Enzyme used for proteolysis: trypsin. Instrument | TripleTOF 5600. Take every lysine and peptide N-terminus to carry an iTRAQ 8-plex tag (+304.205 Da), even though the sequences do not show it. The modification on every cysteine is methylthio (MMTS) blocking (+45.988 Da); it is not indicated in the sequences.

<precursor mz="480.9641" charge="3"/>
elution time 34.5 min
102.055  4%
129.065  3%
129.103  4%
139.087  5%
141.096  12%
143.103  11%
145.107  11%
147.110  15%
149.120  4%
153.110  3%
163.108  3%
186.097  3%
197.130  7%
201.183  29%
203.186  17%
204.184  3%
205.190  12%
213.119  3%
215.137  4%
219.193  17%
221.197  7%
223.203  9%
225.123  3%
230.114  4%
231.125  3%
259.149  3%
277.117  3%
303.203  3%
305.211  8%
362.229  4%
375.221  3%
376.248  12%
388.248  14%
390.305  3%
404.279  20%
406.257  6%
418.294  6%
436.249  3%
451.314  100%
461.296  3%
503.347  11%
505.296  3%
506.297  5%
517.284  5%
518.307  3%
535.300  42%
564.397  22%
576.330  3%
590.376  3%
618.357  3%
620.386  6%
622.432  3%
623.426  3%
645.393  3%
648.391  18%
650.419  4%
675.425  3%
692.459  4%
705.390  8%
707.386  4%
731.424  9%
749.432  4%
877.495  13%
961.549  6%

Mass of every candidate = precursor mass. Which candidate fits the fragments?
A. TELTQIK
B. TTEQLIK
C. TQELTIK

It is A, TELTQIK. Ion matches (b and y): 8 for A, 4 for B and 4 for C.

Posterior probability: 99%
Fragment annotation:
102.055  imm. E
215.137  internal LT
230.114  internal TQ
305.211  intact tag
388.248  y4-H2O^2+
406.257  b1
451.314  y1
517.284  b2-H2O
535.300  b2
564.397  y2
620.386  a3
648.391  b3
675.425  y3-NH3
692.459  y3
731.424  b4-H2O
749.432  b4
877.495  b5